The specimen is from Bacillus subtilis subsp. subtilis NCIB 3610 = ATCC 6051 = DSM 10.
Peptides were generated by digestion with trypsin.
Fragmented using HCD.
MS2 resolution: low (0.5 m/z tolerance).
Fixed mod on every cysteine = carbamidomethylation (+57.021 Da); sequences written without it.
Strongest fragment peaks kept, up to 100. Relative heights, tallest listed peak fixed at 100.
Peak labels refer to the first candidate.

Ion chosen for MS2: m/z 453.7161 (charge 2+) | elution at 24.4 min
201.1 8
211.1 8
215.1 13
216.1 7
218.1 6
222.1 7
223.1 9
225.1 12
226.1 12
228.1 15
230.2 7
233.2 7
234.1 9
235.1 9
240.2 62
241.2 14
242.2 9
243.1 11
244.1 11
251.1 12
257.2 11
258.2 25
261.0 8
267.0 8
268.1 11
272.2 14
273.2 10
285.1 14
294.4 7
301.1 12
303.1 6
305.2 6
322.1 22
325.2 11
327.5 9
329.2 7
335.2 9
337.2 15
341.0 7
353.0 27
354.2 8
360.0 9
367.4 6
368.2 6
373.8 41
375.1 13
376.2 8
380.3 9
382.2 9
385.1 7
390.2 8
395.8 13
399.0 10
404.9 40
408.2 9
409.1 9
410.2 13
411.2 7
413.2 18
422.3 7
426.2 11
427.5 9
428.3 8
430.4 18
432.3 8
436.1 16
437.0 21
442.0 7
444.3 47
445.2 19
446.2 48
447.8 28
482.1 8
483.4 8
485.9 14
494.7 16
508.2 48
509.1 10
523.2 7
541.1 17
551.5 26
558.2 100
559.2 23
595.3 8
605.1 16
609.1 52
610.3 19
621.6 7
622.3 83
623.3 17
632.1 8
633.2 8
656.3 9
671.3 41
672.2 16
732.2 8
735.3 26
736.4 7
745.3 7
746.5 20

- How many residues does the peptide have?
  Number of residues: 7.

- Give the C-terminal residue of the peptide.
  Arginine, i.e. R.

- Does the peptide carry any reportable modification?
  The answer is yes: oxidation on M6.

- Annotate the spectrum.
  257.2	a3
267.0	b3-H2O
268.1	b3-NH3
285.1	b3
305.2	y2-NH3
322.1	y2
368.2	y5++
382.2	b4-NH3
444.3	parent-H2O++
508.2	y3
509.1	y3 M+1
622.3	y4
623.3	y4 M+1
732.2	b6
735.3	y5
736.4	y5 M+1

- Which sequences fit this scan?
    GNINWM[Oxidation]R	almost certain

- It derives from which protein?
  Glutamate synthase [NADPH] large chain (gltA, P39812), residues 258 to 264.

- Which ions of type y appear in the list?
  y2, y3, y4 and y5.